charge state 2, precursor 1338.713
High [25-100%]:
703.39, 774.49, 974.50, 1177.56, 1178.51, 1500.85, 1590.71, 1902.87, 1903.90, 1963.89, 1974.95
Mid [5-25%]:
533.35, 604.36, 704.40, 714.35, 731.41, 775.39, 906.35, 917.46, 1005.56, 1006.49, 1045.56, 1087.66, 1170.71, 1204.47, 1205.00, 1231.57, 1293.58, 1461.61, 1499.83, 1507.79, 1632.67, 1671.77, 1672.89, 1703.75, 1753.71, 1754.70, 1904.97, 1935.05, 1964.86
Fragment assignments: {"y8": 906.35, "y9": 1005.56, "y11": 1177.56, "y17": 1902.87, "b2": 533.35, "b3": 604.36, "b4": 703.39, "b5": 774.49, "b8": 1170.71, "b11": 1499.83, "b13": 1671.77, "b4 M+1": 704.40, "b5 M+1": 775.39, "y11 M+1": 1178.51, "b13 M+1": 1672.89}
Putative peptide: [+304.2071]-VEAVAPWLTIDGDVYPTVVDGR (high, 90%)
Elemental formula: C116[13C]7H191N27[15N]2O37; Bond coverage: 8 of 21; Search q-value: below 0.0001; Source protein: UPF0182 protein KY5_5326 (KY5_5326, A0A291QFT9); Residues whose order the peaks leave open: V1-E2, P6-L8, T9-D11, G12-D13, Y15-R22

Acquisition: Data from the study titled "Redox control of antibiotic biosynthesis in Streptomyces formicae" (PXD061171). The sample was sourced from Streptomyces formicae. Conditions of this sample: material: whole-cell biomass; medium: SFM agar; time: 5 days growth. The proteins were cleaved with trypsin. Instrument: Orbitrap Eclipse, CID. Fragment masses are of low resolution, good to about 0.5 m/z.